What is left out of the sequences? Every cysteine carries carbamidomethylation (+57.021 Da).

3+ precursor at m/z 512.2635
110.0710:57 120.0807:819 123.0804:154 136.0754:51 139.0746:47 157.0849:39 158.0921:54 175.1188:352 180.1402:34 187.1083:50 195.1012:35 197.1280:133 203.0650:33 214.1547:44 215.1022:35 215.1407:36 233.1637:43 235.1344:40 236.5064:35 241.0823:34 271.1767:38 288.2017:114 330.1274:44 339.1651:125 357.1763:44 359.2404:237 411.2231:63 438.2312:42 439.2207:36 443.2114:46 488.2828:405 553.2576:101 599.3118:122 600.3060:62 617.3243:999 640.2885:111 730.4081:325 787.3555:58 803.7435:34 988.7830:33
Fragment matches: 175.1188 y1 +R; 288.2017 y2 +L; 359.2404 y3 +A; 488.2828 y4 +E; 617.3243 y5 +E; 730.4081 y6 +I; 357.1763 b3 +QLD; 158.0921 y1-NH3; 271.1767 y2-NH3; 599.3118 y5-H2O; 339.1651 b3-H2O; 438.2312 b4-H2O; 439.2207 b4-NH3; 553.2576 b5-H2O; 640.2885 b6-H2O; 787.3555 b7-H2O; 214.1547 a2; 187.1083 int(DV-CO); 203.0650 int(DS); 215.1022 int(DV); 330.1274 int(DVD); 443.2114 int(LDVD); 120.0807 imm. F
Candidate: QLDVDSFIEEALR
Chance of being right: 0.99
PTMs: none | Elemental formula: C67H107N17O24 | Theoretical neutral mass: 1533.7675 Da | Order not fixed by the main ion series: Q1-D3, V4-F7

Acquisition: The sample under study is from Mytilus edulis. Sample details: material: digestive gland mitochondria; extract: phosphoprotein enrichment; treatment: normoxic control. Protein digestion was performed with trypsin. Acquired on Q Exactive.